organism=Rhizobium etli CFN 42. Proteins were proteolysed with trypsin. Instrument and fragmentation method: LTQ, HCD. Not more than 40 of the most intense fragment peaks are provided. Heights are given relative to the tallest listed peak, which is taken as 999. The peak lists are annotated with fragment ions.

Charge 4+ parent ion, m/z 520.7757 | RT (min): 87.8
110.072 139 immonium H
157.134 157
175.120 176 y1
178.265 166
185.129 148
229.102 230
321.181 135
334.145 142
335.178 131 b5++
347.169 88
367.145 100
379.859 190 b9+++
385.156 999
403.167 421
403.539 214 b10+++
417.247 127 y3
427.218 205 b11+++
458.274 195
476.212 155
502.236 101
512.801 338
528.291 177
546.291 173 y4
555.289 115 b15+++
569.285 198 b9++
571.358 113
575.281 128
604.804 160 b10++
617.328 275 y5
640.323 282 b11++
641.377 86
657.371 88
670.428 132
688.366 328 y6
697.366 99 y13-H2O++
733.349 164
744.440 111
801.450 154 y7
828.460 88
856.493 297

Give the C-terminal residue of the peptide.
Arginine (R).

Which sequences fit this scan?
LRDFHAPYHAALAAEIER (confidence 99%)